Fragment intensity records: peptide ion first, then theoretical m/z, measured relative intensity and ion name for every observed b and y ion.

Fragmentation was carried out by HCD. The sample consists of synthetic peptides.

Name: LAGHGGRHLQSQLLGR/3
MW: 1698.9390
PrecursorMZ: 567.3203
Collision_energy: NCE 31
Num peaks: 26
175.119 11 y1
185.128 9 b2
232.140 2 y2
242.150 3 b3
345.224 2 y3
379.209 5 b4
393.710 8 b8²⁺
450.252 4 b9²⁺
458.309 4 y4
514.281 7 b10²⁺
526.304 3 y9²⁺
557.797 9 b11²⁺
586.367 3 y5
621.826 7 b12²⁺
632.865 11 y11²⁺
649.353 5 b7
661.376 100 y12²⁺
673.399 18 y6
678.368 3 b13²⁺
729.905 15 y13²⁺
758.416 59 y14²⁺
786.412 3 b8
793.935 22 y15²⁺
801.458 10 y7
899.496 2 b9
914.542 4 y8

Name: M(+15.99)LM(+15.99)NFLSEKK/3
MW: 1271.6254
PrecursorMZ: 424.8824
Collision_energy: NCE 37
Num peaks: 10
147.113 41 y1
246.145 5 y4²⁺
261.127 27 b2
275.208 55 y2
404.250 15 y3
408.162 18 b3
491.282 100 y4
522.205 23 b4
604.366 25 y5
669.273 10 b5

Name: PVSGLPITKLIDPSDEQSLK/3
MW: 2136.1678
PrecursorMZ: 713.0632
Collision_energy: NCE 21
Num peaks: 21
147.113 6 y1
197.128 49 b2
260.197 6 y2
284.160 9 b3
341.182 5 b4
452.225 18 y8²⁺
454.266 47 b5
503.818 19 b10²⁺
509.738 8 y9²⁺
560.360 15 b11²⁺
604.330 5 y5
617.874 57 b12²⁺
842.462 87 y15²⁺
899.004 6 y16²⁺
903.442 53 y8
927.515 15 y17²⁺
971.031 100 y18²⁺
1006.630 6 b10
1018.469 23 y9
1020.565 43 y19²⁺
1131.553 9 y10

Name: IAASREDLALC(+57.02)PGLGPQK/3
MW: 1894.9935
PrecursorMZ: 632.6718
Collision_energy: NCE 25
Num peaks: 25
147.113 7 y1
185.128 14 b2
348.706 31 y7²⁺
372.188 4 b7²⁺
428.721 25 y8²⁺
428.730 25 b8²⁺
429.246 13 y4
464.248 21 b9²⁺
485.263 5 y9²⁺
520.781 13 y10²⁺
520.790 13 b10²⁺
599.351 8 y6
600.806 8 b11²⁺
696.404 100 y7
743.368 7 b7
820.925 3 y15²⁺
856.435 67 y8
856.443 67 y16²⁺
856.452 67 b8
891.962 13 y17²⁺
927.489 49 b9
969.519 9 y9
1040.556 33 y10
1040.573 33 b10
1200.604 11 b11

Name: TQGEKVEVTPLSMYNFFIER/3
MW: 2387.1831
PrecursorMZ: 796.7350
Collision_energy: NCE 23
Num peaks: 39
175.119 6 y1
230.114 13 b2
304.162 13 y2
417.246 13 y3
436.230 3 b8²⁺
486.753 21 b9²⁺
494.748 5 y7²⁺
535.280 24 b10²⁺
544.273 1 b5
560.268 5 y8²⁺
564.314 20 y4
591.822 18 b11²⁺
603.784 7 y9²⁺
635.338 33 b12²⁺
643.341 4 b6
700.858 12 b13²⁺
708.853 100 y11²⁺
711.382 25 y5
759.376 14 y12²⁺
772.384 4 b7
782.390 11 b14²⁺
825.425 48 y6
839.411 8 b15²⁺
871.452 21 b8
873.432 6 y14²⁺
912.945 10 b16²⁺
972.500 78 b9
986.480 4 b17²⁺
988.489 69 y7
1043.022 1 b18²⁺
1080.046 9 y18²⁺
1107.543 1 b19²⁺
1119.529 23 y8
1182.636 10 b11
1206.561 45 y9
1269.668 5 b12
1319.645 7 y10
1400.709 3 b13
1416.698 13 y11

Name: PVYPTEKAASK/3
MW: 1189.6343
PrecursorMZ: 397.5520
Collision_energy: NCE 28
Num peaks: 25
147.113 10 y1
188.613 1 y4²⁺
197.128 36 b2
234.145 10 y2
252.661 6 y5²⁺
305.182 8 y3
317.182 1 y6²⁺
360.192 21 b3
367.706 4 y7²⁺
376.219 27 y4
416.232 100 y8²⁺
443.737 2 b8²⁺
457.245 4 b4
479.256 2 b9²⁺
497.764 63 y9²⁺
504.314 12 y5
522.772 2 b10²⁺
547.298 8 y10²⁺
558.292 4 b5
633.357 10 y6
687.335 3 b6
734.404 15 y7
815.430 1 b7
831.457 31 y8
994.520 1 y9

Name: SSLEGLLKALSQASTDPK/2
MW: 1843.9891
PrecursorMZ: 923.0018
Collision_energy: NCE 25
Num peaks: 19
147.113 3 y1
244.166 100 y2
547.272 2 y5
587.304 4 b6
618.309 3 y6
700.388 6 b7
714.906 5 y14²⁺
746.368 2 y7
779.428 4 y15²⁺
801.423 2 b16²⁺
828.483 2 b8
833.400 7 y8
899.520 4 b9
1012.604 4 b10
1017.521 10 y10
1145.616 7 y11
1258.700 4 y12
1385.763 2 b14
1601.838 36 b16

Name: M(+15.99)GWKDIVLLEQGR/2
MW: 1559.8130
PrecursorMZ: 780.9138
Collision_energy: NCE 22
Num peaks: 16
360.199 41 y3
391.143 95 b3
489.242 42 y4
602.326 20 y5
634.265 14 b5
678.885 15 y11²⁺
715.410 64 y6
747.349 46 b6
814.478 74 y7
846.418 48 b7
927.562 45 y8
959.502 42 b8
1042.589 100 y9
1072.586 43 b9
1170.684 49 y10
1201.629 18 b10

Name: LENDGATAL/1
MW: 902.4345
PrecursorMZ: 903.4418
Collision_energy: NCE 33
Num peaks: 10
132.102 5 y1
203.139 12 y2
243.134 100 b2
304.187 13 y3
357.177 39 b3
472.204 41 b4
529.225 16 b5
600.262 16 b6
701.310 10 b7
772.347 7 b8

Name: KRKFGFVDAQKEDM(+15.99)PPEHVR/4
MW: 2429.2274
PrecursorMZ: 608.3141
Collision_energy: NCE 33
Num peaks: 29
175.119 59 y1
206.127 5 y3²⁺
274.187 18 y2
280.687 4 b4²⁺
285.203 7 b2
309.198 7 b5²⁺
319.174 12 y5²⁺
367.701 41 y6²⁺
382.732 32 b6²⁺
411.246 30 y3
413.298 5 b3
432.266 35 b7²⁺
489.780 22 b8²⁺
517.276 7 b13³⁺
525.298 15 b9²⁺
540.289 21 y4
589.327 13 b10²⁺
617.388 12 b5
627.301 7 y10²⁺
637.342 81 y5
734.394 100 y6
764.457 15 b6
775.410 11 b13²⁺
784.362 10 y13²⁺
848.927 6 b14²⁺
881.430 9 y7
978.552 17 b8
996.457 7 y8
1049.589 6 b9

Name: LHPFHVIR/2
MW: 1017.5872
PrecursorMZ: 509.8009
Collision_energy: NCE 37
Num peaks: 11
175.119 13 y1
251.150 52 b2
262.669 5 y4²⁺
288.203 4 y2
336.203 1 y5²⁺
384.729 5 y6²⁺
387.271 4 y3
453.259 3 y7²⁺
524.330 10 y4
671.399 7 y5
768.452 100 y6